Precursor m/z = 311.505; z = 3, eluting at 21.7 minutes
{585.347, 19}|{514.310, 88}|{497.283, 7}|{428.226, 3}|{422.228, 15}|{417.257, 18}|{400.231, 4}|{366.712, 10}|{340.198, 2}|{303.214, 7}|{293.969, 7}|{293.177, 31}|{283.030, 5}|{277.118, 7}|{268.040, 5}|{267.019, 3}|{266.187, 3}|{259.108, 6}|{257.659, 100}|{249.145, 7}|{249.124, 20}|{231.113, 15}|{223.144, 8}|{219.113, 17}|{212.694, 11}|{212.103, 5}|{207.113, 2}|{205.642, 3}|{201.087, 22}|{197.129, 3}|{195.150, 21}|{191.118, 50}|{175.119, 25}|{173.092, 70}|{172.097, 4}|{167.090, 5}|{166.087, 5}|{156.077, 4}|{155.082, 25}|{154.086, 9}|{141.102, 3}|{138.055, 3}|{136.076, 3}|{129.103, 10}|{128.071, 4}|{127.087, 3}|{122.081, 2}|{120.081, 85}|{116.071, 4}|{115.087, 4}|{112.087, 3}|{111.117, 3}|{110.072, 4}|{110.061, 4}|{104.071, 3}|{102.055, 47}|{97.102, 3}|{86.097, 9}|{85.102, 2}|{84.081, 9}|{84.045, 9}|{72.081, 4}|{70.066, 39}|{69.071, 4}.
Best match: AEFAPNKR
Probability: 99%
PTMs: none
Molecular formula: C41H65N13O12
Calculated mass: 931.4876 Da
Matched intensity: 77%
Bonds covered: 6 of 7
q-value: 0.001
Protein match: Non-POU domain-containing octamer-binding protein (NONO, Q15233)
Stretches of unproven order: A1-E2
Ions assigned:
{585.347, 19} = y5|{514.310, 88} = y4|{497.283, 7} = y4-NH3|{428.226, 3} = ?|{422.228, 15} = y7-H2O++|{417.257, 18} = y3|{400.231, 4} = y3-NH3|{366.712, 10} = y6++|{340.198, 2} = int(PNK)|{303.214, 7} = y2|{293.969, 7} = ?|{293.177, 31} = y5++|{283.030, 5} = ?|{277.118, 7} = int(EF)|{268.040, 5} = ?|{267.019, 3} = ?|{266.187, 3} = ?|{259.108, 6} = int(EF-H2O)|{257.659, 100} = y4++|{249.145, 7} = y4-NH3++|{249.124, 20} = int(EF-CO)|{231.113, 15} = ?|{223.144, 8} = ?|{219.113, 17} = int(FA)|{212.694, 11} = ?|{212.103, 5} = int(PN)|{207.113, 2} = ?|{205.642, 3} = ?|{201.087, 22} = b2|{197.129, 3} = ?|{195.150, 21} = ?|{191.118, 50} = int(FA-CO)|{175.119, 25} = y1|{173.092, 70} = a2|{172.097, 4} = ?|{167.090, 5} = ?|{166.087, 5} = ?|{156.077, 4} = ?|{155.082, 25} = ?|{154.086, 9} = ?|{141.102, 3} = ?|{138.055, 3} = ?|{136.076, 3} = ?|{129.103, 10} = ?|{128.071, 4} = ?|{127.087, 3} = ?|{122.081, 2} = ?|{120.081, 85} = imm. F|{116.071, 4} = ?|{115.087, 4} = ?|{112.087, 3} = imm. R-NH3|{111.117, 3} = ?|{110.072, 4} = ?|{110.061, 4} = ?|{104.071, 3} = ?|{102.055, 47} = imm. E|{97.102, 3} = ?|{86.097, 9} = ?|{85.102, 2} = ?|{84.081, 9} = imm. K-NH3|{84.045, 9} = imm. E-H2O|{72.081, 4} = ?|{70.066, 39} = imm. P|{69.071, 4} = ?.

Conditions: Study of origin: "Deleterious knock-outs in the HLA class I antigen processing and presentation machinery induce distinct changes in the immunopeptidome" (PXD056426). Sampled organism(s): Homo sapiens. Recorded for this sample: strain: HAP1; material: cultured cells; extract: HLA class I immunopeptides (W6/32 immunoprecipitation). Digestion protocol: none (no protease). The instrument was Q Exactive HF, and the fragmentation method was HCD.